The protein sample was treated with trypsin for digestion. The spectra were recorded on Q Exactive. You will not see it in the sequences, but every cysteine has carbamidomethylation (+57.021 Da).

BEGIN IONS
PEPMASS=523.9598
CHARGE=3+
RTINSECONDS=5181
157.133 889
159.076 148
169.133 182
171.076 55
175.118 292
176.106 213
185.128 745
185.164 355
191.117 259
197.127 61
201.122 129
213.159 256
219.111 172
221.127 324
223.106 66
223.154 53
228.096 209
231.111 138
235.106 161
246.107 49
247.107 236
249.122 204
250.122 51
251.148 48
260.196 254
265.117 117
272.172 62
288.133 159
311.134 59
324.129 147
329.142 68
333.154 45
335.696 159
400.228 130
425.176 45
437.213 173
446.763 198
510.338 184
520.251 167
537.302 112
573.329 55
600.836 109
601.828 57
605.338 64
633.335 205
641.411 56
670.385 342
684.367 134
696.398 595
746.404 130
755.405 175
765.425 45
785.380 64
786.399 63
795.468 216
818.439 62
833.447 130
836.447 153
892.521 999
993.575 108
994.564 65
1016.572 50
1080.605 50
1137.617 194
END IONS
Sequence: IAFTGSTPVGEHILK (99%)
Calculated monoisotopic mass: 1568.8562 Da
Mass error: +0.8 ppm
Share of listed intensity explained: 48%
Cleavages seen: 9 of 14
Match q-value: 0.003
Neutral mass: 1568.858 Da
What each peak is: a2 157.133, b2 185.128, int(TGS-H2O) 228.096, int(TGS) 246.107, y2 260.196, int(GEH) 324.129, int(GEHI) 437.213, y8++ 446.763, y4 510.338, int(PVGEH) 520.251, int(PVGEHI) 633.335, y13-H2O++ 684.367, y6 696.398, y7 795.468, y8 892.521, y9 993.575, y10 1080.605, y11 1137.617